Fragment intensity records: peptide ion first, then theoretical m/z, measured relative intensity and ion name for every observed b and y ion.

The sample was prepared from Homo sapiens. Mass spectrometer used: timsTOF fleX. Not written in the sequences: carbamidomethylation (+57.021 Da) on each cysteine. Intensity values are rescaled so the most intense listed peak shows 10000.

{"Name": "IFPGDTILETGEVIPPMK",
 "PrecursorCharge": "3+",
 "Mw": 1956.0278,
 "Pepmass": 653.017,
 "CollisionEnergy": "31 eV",
 "peak_list": [[848.945, 10000, "y16^2"], [971.523, 9640, "y9"], [922.479, 7639, "y17^2"], [870.475, 6181, "y8"], [986.519, 5637, "b9"], [1100.566, 4183, "y10"], [631.309, 2545, "b6"], [1087.567, 2181, "b10"]]}

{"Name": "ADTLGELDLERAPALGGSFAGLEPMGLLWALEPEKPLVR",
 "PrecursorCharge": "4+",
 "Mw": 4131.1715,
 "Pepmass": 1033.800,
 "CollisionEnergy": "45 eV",
 "peak_list": [[1074.598, 10000, "y19^2"], [925.024, 9849, "y16^2"], [989.545, 9395, "y17^2"], [993.002, 8486, "b20^2"], [1057.505, 8032, "b10"], [883.950, 7578, "b18^2"], [1080.641, 7271, "y9"], [1021.513, 7119, "b21^2"], [1213.606, 7119, "b11"], [700.351, 5757, "b7"], [957.484, 5303, "b19^2"], [1078.055, 4849, "b22^2"], [1046.087, 4697, "y18^2"], [1256.623, 4395, "b25^2"], [1191.103, 3484, "b24^2"], [811.923, 3181, "b16^2"], [1110.116, 3181, "y20^2"], [1284.643, 1970, "b12"], [587.267, 1515, "b6"], [967.557, 1515, "y8"]]}

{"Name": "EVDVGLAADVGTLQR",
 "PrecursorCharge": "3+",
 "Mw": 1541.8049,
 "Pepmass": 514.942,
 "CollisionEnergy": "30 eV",
 "peak_list": [[600.341, 10000, "y12^2"], [859.463, 8887, "y8"], [930.500, 5239, "y9"], [1043.584, 4285, "y10"], [870.420, 2380, "b9"]]}

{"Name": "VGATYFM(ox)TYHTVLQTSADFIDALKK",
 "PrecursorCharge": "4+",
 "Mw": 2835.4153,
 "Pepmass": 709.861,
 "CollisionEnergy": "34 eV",
 "peak_list": [[1026.044, 10000, "y18^2"], [1001.964, 5156, "b18^2"], [975.520, 4946, "y17^2"], [1107.604, 4841, "y10"], [949.535, 4211, "y8"], [639.314, 2632, "b6"], [893.989, 2527, "y16^2"], [1020.572, 2316, "y9"]]}

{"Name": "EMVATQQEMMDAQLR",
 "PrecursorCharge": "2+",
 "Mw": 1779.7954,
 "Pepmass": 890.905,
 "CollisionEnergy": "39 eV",
 "peak_list": [[788.361, 10000, "b7"], [993.449, 6626, "y8"], [1048.444, 5420, "b9"], [864.407, 3494, "y7"], [1121.508, 3374, "y9"], [1249.566, 3132, "y10"], [917.403, 2169, "b8"]]}

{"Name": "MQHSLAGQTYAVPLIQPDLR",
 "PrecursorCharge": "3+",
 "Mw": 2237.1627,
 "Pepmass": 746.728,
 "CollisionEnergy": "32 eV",
 "peak_list": [[951.562, 10000, "y8"], [869.951, 3643, "b16^2"], [854.509, 2571, "y7"], [954.446, 1786, "b9"], [1050.631, 714, "y9"]]}

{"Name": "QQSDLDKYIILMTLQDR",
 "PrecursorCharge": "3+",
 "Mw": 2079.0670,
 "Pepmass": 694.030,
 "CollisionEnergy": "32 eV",
 "peak_list": [[912.482, 10000, "y15^2"], [978.453, 5312, "b8"], [1091.537, 5312, "b9"], [815.389, 4480, "b7"], [989.545, 3438, "y8"], [763.377, 2812, "y6"], [876.461, 1042, "y7"]]}

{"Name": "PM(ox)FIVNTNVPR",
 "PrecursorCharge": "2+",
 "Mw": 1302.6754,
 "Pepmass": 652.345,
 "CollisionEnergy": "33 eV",
 "peak_list": [[1059.595, 10000, "y9"], [1032.518, 8271, "b9"], [799.442, 7114, "y7"], [933.450, 4424, "b8"], [912.526, 2115, "y8"], [1206.630, 2115, "y10"]]}

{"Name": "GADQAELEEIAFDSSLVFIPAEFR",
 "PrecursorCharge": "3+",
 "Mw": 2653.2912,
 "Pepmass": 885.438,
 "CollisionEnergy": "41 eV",
 "peak_list": [[443.188, 10000, "b5"], [1056.484, 9219, "b10"], [1127.521, 7812, "b11"], [879.472, 5625, "y7"], [978.541, 5000, "y8"], [814.358, 3594, "b8"], [943.400, 3594, "b9"], [1527.784, 1719, "y13"]]}

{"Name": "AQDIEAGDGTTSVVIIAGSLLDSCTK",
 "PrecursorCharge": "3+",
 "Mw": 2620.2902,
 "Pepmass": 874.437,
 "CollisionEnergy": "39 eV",
 "peak_list": [[980.472, 10000, "y9"], [1051.509, 4133, "y10"], [923.450, 1733, "y8"], [958.411, 1733, "b10"], [800.342, 1533, "b8"], [997.509, 1466, "y20^2"], [1059.459, 1400, "b11"], [1211.604, 333, "y24^2"]]}

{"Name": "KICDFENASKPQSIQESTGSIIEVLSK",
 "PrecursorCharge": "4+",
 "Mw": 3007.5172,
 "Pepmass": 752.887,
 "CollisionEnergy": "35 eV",
 "peak_list": [[978.435, 10000, "b8"], [907.398, 7803, "b7"], [981.965, 7441, "b17^2"], [1104.516, 7441, "b20^2"], [1046.609, 7319, "y10"], [938.449, 6831, "b16^2"], [945.562, 6587, "y9"], [1032.489, 5732, "b18^2"], [753.356, 5610, "b13^2"], [873.928, 5366, "b15^2"], [1065.467, 5244, "b9"], [1061.000, 4634, "b19^2"], [1051.571, 4390, "y20^2"], [888.540, 3901, "y8"], [1246.648, 3660, "y23^2"], [1108.592, 2805, "y21^2"], [1133.641, 1342, "y11"]]}

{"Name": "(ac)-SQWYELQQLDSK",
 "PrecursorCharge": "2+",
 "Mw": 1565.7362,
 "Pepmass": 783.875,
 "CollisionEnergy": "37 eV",
 "peak_list": [[977.436, 10000, "b7"], [607.251, 9600, "b4"], [1123.563, 6001, "y9"], [960.500, 3867, "y8"], [831.457, 2000, "y7"], [849.378, 1466, "b6"]]}